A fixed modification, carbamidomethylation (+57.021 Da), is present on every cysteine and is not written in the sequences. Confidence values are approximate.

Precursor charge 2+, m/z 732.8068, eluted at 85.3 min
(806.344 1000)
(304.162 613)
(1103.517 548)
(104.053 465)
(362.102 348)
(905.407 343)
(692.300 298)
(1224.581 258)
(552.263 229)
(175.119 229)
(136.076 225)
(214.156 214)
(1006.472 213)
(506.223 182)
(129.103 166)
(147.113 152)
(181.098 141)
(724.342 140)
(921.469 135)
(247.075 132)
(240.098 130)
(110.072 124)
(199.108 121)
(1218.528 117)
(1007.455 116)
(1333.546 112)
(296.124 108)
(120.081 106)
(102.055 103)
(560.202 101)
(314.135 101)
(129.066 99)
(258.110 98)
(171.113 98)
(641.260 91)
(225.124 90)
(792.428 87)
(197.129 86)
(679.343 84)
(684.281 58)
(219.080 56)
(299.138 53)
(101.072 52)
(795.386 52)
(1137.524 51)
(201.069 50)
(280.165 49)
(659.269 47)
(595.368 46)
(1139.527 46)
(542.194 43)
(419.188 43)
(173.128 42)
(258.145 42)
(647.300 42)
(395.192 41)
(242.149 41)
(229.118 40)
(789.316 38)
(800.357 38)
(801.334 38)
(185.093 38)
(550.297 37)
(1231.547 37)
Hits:
  MDDPTVNWSN(+0.98)ER [99%]
PTMs: deamidation on N10; Elemental formula: C60H89N17O24S; Precursor mass error: +0.2 ppm; Backbone bonds with an ion: 11 of 11; From protein: Eukaryotic peptide chain release factor GTP-binding subunit ERF3A (GSPT1, P15170); Organism: Homo sapiens; Order taken from the database: none
Ions assigned: imm. E at 102.06, imm. M at 104.05, internal PT-28 at 171.11, y1 at 175.12, internal PT-18 at 181.10, internal PT at 199.11, a2 at 219.08, b2 at 247.08, internal DPT-18 at 296.12, y2 at 304.16, internal DPT at 314.14, b3 at 362.10, y3 at 419.19, y4 at 506.22, b5-18 at 542.19, y9(2+) at 552.26, b5 at 560.20, b6-18 at 641.26, b6 at 659.27, y5 at 692.30, y6-17 at 789.32, y6 at 806.34, y7 at 905.41, y8 at 1006.47, y9 at 1103.52, y10 at 1218.53, y11 at 1333.55

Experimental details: Material from Homo sapiens was analysed. Conditions of this sample: strain: MCF7; material: cell line. Proteins were proteolysed with trypsin. The method of fragmentation was HCD.